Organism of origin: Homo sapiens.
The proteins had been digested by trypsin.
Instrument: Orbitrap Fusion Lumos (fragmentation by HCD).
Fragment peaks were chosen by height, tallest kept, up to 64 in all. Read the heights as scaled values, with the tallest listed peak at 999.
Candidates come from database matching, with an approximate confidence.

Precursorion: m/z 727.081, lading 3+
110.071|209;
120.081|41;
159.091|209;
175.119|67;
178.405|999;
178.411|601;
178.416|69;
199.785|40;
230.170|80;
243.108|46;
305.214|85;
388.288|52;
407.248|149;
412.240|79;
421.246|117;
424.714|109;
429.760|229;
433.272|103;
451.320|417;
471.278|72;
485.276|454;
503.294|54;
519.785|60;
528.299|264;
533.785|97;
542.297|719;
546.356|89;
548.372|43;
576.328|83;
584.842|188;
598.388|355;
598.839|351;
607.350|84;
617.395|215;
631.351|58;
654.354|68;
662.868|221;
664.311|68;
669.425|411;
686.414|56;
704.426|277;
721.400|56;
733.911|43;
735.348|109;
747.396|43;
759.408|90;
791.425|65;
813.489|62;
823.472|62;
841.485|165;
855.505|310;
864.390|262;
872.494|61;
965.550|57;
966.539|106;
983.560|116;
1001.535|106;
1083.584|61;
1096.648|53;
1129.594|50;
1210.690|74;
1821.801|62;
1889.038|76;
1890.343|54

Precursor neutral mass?
Taking the proton mass 1.00728 off the m/z and then multiplying by 3 gives 2178.221 Da.

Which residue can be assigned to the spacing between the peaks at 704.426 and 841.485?
gap=137.059; residue=histidine (H); residue mass=137.059

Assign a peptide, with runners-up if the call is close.
[TMTpro]-QLASHQNIQWAFK[TMTpro]
How sure: firm, 99%

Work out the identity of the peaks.
110.071	imm. H
120.081	imm. F
159.091	imm. W
243.108	QN internal
305.214	cleaved tag
412.240	b5-H2O++
421.246	b5++
433.272	b1+
451.320	y1+
485.276	b6++
533.785	b7-NH3++
542.297	b7++
546.356	b2+
598.388	y2+
598.839	b8++
617.395	b3+
654.354	b9-NH3++
662.868	b9++
669.425	y3+
686.414	b4-H2O+
704.426	b4+
721.400	parent-NH3+++
747.396	b10-NH3++
791.425	b11++
813.489	a5+
823.472	b5-H2O+
841.485	b5+
855.505	y4+
966.539	y5-NH3+
983.560	y5+
1083.584	b7+
1096.648	y6+
1210.690	y7+

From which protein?
Ubiquitin carboxyl-terminal hydrolase 34 (USP34, Q70CQ2), residues 2871 to 2883.

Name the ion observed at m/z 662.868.
m/z 662.868, ion b9++, the first 9 residues (QLASHQNIQ), charge 2+.

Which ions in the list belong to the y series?
y1, y2, y3, y4, y5, y6 and y7.

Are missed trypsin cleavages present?
None.